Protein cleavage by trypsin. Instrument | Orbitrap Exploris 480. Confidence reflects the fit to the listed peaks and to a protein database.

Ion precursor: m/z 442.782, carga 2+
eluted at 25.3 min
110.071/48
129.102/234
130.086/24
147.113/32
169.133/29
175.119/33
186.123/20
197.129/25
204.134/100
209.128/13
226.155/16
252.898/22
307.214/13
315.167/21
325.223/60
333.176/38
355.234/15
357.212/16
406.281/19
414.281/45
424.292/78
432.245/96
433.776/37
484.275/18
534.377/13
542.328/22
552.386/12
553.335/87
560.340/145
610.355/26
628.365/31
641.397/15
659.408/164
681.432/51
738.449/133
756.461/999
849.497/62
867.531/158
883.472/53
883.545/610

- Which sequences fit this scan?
  KPVKVEGK
Estimated probability: 0.99
Not ruled out: n/a

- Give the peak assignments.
  y7 = 756.461 | y1-H2O = 129.102 | y6 = 659.408 | y5 = 560.340 | b7 = 738.449 | y2 = 204.134 | y4 = 432.245 | int(PVKVE) = 553.335 | int(PVKV) = 424.292 | b3 = 325.223 | b6 = 681.432 | y3 = 333.176 | p-H2O++ = 433.776 | y1 = 147.113 | int(PV-CO) = 169.133 | int(PVKVEG) = 610.355 | int(PV) = 197.129 | y1-NH3 = 130.086 | y5-H2O = 542.328 | y3-H2O = 315.167 | y2-H2O = 186.123 | b2 = 226.155 | int(KVE) = 357.212 | y6-H2O = 641.397 | b3-H2O = 307.214 | b2-NH3 = 209.128 | b5-H2O = 534.377 | b5 = 552.386